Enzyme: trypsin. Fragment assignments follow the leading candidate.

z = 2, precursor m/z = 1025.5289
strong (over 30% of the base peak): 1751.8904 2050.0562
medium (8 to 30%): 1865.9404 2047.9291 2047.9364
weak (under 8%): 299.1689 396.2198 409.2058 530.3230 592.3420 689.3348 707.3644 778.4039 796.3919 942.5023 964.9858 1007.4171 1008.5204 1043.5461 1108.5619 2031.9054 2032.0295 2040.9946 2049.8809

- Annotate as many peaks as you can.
  y5+ (530.3230) | y8+ (942.5023) | y9+ (1043.5461) | y16+ (1751.8904) | y17+ (1865.9404) | b3+ (299.1689) | b4+ (396.2198) | b6+ (592.3420) | b7+ (707.3644) | b8+ (778.4039) | b11+ (1108.5619) | precursor+ (2050.0562) | internal-PPVD (409.2058)

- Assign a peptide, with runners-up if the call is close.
  AINPPVDATQTPEWAALQK (99%)

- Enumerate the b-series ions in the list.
  b3, b4, b6, b7, b8 and b11.

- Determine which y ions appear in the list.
  y5, y8, y9, y16 and y17.

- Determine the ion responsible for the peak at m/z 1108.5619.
  The peak at m/z 1108.5619 belongs to b11+, i.e. the first 11 residues (AINPPVDATQT), charge 1+.

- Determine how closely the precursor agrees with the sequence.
  By calculation the m/z is 1025.5338, which means an error of -4.8 ppm.